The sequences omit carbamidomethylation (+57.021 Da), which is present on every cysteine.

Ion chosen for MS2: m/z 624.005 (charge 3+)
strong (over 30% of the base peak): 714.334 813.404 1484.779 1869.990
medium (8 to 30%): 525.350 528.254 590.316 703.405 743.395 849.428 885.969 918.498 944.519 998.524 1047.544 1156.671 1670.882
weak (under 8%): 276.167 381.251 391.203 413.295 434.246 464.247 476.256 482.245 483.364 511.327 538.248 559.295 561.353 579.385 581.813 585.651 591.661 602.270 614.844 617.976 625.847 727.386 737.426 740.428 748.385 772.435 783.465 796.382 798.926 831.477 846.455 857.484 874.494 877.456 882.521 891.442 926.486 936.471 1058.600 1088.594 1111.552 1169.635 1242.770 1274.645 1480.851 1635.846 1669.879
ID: VTGKPLYNAIVWHDTR, probability 0.99
PTMs: none
Elemental formula: C86H132N24O23
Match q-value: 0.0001
Order not fixed by the main ion series: G3-K4, P5-L6, N8-A9, H13-D14, T15-R16
Peak annotations: y2 = 276.167; b9-NH3 2+ = 464.247; y4 = 528.254; y5 = 714.334; y6-NH3 = 796.382; y6 = 813.404; y15-NH3 2+ = 877.456; y15 2+ = 885.969; y7 = 926.486; b9 = 944.519; y9 = 1111.552; b11 = 1156.671; y10 = 1274.645; y12 = 1484.779; y14 = 1669.879; prec = 1869.990

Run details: This one is from Phytophthora nicotianae. Sample conditions: material: zoospore flagella membrane fraction; time: zoospore stage; medium: V8 liquid medium, then 2% water agar for 7 days, zoospores released in water; extract: membrane-enriched (Mem-PER), SDS-PAGE gel band in-gel tryptic digest. The protease used was trypsin. Acquisition instrument: timsTOF Pro.